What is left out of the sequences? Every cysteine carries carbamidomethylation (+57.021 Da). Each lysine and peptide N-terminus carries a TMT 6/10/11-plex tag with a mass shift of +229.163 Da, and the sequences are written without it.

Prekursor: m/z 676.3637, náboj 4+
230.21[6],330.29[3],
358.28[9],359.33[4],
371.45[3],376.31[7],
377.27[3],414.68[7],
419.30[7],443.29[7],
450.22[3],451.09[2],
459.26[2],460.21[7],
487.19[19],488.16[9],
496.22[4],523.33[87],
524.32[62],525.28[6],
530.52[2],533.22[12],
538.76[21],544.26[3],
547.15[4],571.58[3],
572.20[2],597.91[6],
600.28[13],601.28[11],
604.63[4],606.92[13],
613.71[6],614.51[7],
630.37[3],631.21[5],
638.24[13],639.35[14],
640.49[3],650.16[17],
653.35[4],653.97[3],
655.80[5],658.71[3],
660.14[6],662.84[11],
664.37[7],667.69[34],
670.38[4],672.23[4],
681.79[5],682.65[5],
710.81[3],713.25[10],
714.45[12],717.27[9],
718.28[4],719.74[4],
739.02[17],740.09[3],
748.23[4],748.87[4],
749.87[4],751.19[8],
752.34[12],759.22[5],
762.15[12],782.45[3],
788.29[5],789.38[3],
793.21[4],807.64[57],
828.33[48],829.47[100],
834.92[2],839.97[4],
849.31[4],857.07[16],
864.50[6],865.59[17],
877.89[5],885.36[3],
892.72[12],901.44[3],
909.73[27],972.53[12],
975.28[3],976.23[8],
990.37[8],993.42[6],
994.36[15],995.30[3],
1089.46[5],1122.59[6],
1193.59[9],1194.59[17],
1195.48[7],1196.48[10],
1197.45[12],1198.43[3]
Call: QWSQCAVHLRPPGAPAGLQPFR
Chance of being right: 0.99
PTMs: only the fixed ones
Monoisotopic mass: 2701.4226 Da
Error: +1.1 ppm
Explained intensity: 25%
Cleavages seen: 11 of 21
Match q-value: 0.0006
Assignments:
mz,ion
807.64,y15++
909.73,b14++
538.76,y15+++
739.02,y14++
857.07,y16++
639.35,b15+++
606.92,b14+++
892.72,y17++
972.53,y18++ or b6-H2O
762.15,b19+++
662.84,b16+++
358.28,b1
717.27,y6
990.37,b6
419.30,y3
1089.46,b7
631.21,b3
718.28,y6 13C
330.29,a1
885.36,y8
544.26,b2

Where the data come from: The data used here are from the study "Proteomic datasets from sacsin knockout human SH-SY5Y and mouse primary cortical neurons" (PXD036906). The sample was sourced from Mus musculus. The proteins had been digested by trypsin. Fragmentation technique: CID. Fragment m/z values are accurate only to about 0.5.